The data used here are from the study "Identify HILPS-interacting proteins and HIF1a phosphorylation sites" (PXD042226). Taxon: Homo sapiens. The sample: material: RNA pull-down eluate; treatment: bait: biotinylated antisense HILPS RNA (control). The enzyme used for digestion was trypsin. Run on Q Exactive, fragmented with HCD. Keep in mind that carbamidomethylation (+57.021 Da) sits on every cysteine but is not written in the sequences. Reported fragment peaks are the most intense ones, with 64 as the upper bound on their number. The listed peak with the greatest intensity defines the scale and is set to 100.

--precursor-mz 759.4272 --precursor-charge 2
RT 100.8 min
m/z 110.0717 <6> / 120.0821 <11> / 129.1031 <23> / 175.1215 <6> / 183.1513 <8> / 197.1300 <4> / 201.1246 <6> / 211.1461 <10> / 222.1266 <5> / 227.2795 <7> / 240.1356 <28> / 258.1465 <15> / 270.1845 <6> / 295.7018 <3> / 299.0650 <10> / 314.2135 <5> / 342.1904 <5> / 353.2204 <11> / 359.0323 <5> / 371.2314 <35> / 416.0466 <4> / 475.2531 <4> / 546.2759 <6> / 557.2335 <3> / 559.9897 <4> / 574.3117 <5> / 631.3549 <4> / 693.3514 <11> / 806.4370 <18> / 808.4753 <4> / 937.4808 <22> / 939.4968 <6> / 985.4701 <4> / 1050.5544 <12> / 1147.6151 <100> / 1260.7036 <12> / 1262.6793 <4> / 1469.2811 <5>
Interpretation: EKLPLMIFANWR
Certainty: 90%
PTMs: none
Monoisotopic mass: 1516.8224 Da
Mass error: +11.5 ppm
Explained intensity: 70%
Bond coverage: 7 of 11
Organism: Homo sapiens
Precursor neutral mass: 1516.840 Da
Stretches of unproven order: E1-K2, F8-W11
Ions assigned:
- y1, 175.1215
- y5, 693.3514
- y6, 806.4370
- y7, 937.4808
- y8, 1050.5544
- y9, 1147.6151
- y9(2+), 574.3117
- y10, 1260.7036
- b2, 258.1465
- b3, 371.2314
- b2-H2O, 240.1356
- b3-H2O, 353.2204
- b7-NH3, 808.4753
- LP-CO internal, 183.1513
- LP internal, 211.1461
- immonium F, 120.0821